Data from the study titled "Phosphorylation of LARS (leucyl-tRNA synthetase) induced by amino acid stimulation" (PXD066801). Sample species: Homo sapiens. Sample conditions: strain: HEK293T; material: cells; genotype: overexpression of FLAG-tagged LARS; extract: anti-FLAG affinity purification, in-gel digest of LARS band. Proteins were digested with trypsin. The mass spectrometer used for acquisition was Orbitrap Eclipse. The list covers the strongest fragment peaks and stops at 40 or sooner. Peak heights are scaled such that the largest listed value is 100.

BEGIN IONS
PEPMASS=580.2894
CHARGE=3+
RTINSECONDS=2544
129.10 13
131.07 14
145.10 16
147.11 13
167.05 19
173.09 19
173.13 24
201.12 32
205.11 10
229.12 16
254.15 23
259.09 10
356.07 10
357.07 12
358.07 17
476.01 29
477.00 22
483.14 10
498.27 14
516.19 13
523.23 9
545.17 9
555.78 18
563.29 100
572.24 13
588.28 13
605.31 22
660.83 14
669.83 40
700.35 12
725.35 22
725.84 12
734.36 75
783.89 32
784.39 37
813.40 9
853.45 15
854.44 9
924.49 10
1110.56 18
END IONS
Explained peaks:
ion	m/z
y1	147.11
y7	853.45
y8	924.49
y9^2+	498.27
y10	1110.56
y10^2+	555.78
y11^2+	605.31
y12^2+	669.83
y13^2+	734.36
y14^2+	783.89
b2	173.09
y1-18	129.10
y12-18^2+	660.83
y13-18^2+	725.35
y13-17^2+	725.84
b3-18	254.15
a2	145.10
internal TV-28	173.13
internal TV	201.12
internal VE	229.12
y14^2+ M+1	784.39
Likeliest peptide: ATVEEVDAAMNARPHK
Confidence: confident, 99%
Theoretical neutral mass: 1737.8468 Da
Matched intensity: 59%
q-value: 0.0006
Termini: one end was not made by the enzyme